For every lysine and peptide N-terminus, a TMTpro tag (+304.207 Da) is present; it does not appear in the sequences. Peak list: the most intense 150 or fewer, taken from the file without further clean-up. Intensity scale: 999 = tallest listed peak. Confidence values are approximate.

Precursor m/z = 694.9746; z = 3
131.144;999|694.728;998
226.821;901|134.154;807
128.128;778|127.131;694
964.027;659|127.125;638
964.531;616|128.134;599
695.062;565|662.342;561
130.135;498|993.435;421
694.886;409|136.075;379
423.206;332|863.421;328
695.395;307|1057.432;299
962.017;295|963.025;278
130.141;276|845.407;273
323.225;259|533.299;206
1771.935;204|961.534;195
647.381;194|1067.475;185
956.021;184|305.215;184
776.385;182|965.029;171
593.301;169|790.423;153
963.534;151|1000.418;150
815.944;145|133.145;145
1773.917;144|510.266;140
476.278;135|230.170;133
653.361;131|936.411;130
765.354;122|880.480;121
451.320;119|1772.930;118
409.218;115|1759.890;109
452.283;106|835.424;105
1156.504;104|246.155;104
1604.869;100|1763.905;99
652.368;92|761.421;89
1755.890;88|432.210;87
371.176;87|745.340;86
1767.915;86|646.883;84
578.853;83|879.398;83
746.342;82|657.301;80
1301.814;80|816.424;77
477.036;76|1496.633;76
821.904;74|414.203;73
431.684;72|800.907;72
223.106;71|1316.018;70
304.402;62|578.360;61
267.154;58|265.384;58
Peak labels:
reporter 131.144
reporter 134.154
reporter 128.128
reporter 127.131
reporter 127.125
reporter 128.134
b4 662.342
reporter 130.135
y10-CH4SO 993.435
imm Y 136.075
b6 863.421
y10 1057.432
reporter 130.141
b6-H2O 845.407
b3 533.299
whole tag 305.215
b5 776.385
y5-CH4SO 593.301
y9 1000.418
reporter 133.145
y4 510.266
b2 476.278
y9-CH4SO 936.411
y7-CH4SO 765.354
y3 409.218
a6 835.424
y11-CH4SO 1156.504
y2 246.155
y8-CH4SO 879.398
y5 657.301
Suggested sequence: GNGENSYGGNGDM(+15.99)TYAR [99%]
Modifications: oxidation on M13
Explained intensity: 49%
Cleavages seen: 11 of 16
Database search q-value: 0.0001
Measured neutral mass: 2081.902 Da

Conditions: Digestion: trypsin. Acquired on Orbitrap Fusion Lumos.